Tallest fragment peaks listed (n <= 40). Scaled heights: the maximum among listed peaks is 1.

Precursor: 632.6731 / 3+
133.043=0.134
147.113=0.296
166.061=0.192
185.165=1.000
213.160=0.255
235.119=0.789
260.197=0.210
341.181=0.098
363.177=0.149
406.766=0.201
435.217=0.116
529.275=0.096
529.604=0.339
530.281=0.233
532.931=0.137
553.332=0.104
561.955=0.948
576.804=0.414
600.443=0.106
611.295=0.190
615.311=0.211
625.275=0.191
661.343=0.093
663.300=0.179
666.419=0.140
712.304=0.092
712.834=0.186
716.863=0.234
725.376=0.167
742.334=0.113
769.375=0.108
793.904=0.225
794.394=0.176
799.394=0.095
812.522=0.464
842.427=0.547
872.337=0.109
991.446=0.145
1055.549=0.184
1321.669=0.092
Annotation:
- 147.113: y1 +K
- 260.197: y2 +L
- 600.443: y5 +KLV
- 812.522: y7 +PD
- 406.766: y7^2
- 1321.669: y11
- 661.343: y11^2
- 725.376: y12^2 +Q
- 793.904: y13^2 +H
- 529.604: y13^3
- 842.427: y14^2 +P
- 561.955: y14^3
- 213.160: b2 +VI
- 712.834: b12^2
- 769.375: b13^2 +L
- 716.863: y12-NH3^2
- 185.165: a2
- 235.119: internal PH
- 341.181: internal PDK
- 363.177: internal PHQ
- 553.332: internal PDKLV
- 625.275: internal PHQFD
- 666.419: internal PDKLVL
- 712.304: internal PHQFDS
- 133.043: immonium C(cam)
- 794.394: y13^2 13C
Likeliest peptide: VIPHQFDSC(cam)PDKLVLK
Assignment confidence: confident, 99%
PTMs: carbamidomethylation on C9
Calculated monoisotopic mass: 1894.9975 Da
Cleavages seen: 10 of 15
From protein: EVI5-like protein (EVI5L, Q96CN4)
Position in protein: 334-349
Species: Homo sapiens
Residues the ladder does not order: V1-I2, F6-C9, P10-D11

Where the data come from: The origin of the sample is Homo sapiens. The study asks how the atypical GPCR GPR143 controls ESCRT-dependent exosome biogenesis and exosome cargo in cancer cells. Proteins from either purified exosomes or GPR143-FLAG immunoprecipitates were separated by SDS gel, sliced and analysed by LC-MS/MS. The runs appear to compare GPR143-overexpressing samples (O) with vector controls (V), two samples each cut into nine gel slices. Instrument for these spectra: Q Exactive.